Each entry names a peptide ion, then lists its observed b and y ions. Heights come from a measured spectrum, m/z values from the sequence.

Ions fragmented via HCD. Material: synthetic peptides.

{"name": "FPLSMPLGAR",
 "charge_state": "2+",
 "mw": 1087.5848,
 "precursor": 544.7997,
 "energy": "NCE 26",
 "masses": [175.119, 245.128, 303.178, 322.681, 358.213, 416.262, 422.739, 445.245, 471.265, 513.314, 576.285, 644.355, 731.387, 844.471, 941.524],
 "heights": [37, 227, 25, 9, 115, 8, 32, 70, 1000, 471, 73, 155, 536, 429, 71],
 "label": ["y1", "b2", "y3", "y6++", "b3", "y4", "y8++", "b4", "y9++", "y5", "b5", "y6", "y7", "y8", "y9"]}

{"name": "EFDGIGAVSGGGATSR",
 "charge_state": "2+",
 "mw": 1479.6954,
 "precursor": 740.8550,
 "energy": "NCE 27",
 "masses": [175.119, 262.151, 277.118, 363.199, 392.145, 434.236, 449.167, 491.257, 516.775, 548.279, 562.251, 602.799, 605.300, 619.272, 690.309, 692.332, 789.378, 791.401, 862.438, 876.410, 919.459, 933.431, 990.453, 1032.543, 1089.565, 1118.511, 1204.592, 1219.559],
 "heights": [15, 20, 35, 28, 30, 13, 129, 24, 8, 55, 94, 13, 215, 26, 72, 623, 46, 359, 163, 14, 1000, 3, 2, 55, 69, 3, 67, 2],
 "label": ["y1", "y2", "b2", "y3", "b3", "y4", "b4", "y5", "y12++", "y6", "b5", "y14++", "y7", "b6", "b7", "y8", "b8", "y9", "y10", "b9", "y11", "b10", "b11", "y12", "y13", "b13", "y14", "b14"]}

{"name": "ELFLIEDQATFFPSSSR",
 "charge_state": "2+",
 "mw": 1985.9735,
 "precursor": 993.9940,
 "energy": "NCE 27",
 "masses": [390.202, 503.286, 533.268, 616.370, 680.336, 827.405, 928.452, 929.473, 999.489, 1127.548, 1242.575, 1371.618, 1484.702],
 "heights": [465, 340, 1000, 186, 556, 265, 479, 129, 253, 157, 244, 578, 225],
 "label": ["b3", "b4", "y5", "b5", "y6", "y7", "y8", "y16++", "y9", "y10", "y11", "y12", "y13"]}

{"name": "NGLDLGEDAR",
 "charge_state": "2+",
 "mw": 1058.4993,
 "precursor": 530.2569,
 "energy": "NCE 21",
 "masses": [172.072, 175.119, 246.156, 285.156, 330.669, 361.183, 388.183, 400.183, 444.725, 473.235, 490.226, 513.267, 547.247, 570.288, 660.331, 699.331, 775.358, 814.358, 885.395, 888.442, 945.464],
 "heights": [201, 17, 115, 492, 5, 58, 17, 240, 54, 57, 71, 128, 729, 16, 323, 13, 1000, 41, 8, 114, 39],
 "label": ["b2", "y1", "y2", "b3", "y6++", "y3", "y7++", "b4", "y8++", "y9++", "y4", "b5", "y5", "b6", "y6", "b7", "y7", "b8", "b9", "y8", "y9"]}